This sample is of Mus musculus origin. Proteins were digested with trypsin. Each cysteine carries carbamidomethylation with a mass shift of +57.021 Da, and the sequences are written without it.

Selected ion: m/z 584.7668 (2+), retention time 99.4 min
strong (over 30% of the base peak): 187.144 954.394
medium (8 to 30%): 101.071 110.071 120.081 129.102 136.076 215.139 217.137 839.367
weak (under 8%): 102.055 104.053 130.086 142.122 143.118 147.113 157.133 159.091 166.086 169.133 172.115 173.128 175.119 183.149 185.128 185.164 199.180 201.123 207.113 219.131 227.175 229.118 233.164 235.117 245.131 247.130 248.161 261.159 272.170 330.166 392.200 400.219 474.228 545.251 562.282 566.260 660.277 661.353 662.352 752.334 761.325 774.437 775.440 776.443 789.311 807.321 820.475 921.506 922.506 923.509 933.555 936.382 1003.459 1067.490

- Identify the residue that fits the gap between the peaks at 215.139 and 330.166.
  The peaks are 115.027 apart, matching aspartate (D) with residue mass 115.027.

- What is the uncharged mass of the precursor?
  1167.519 Da, obtained as 2 × (m/z − 1.00728).

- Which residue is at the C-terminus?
  Phenylalanine (F)

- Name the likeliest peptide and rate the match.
  TLDSWRDEF
Est. probability: 99%

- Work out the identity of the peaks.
  102.055 → imm(E)
120.081 → imm(F)
159.091 → imm(W)
166.086 → y1
187.144 → a2
201.123 → internal-LD-CO
215.139 → b2
229.118 → internal-LD
330.166 → b3
566.260 → y4
752.334 → y5
839.367 → y6
936.382 → y7-H2O
954.394 → y7
1067.490 → y8

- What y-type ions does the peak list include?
  y1, y4, y5, y6, y7 and y8.

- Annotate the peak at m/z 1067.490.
  mz=1067.490; ion=y8; description=the last 8 residues (LDSWRDEF), charge 1+

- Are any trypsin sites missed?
  Missed sites: 1, after R6.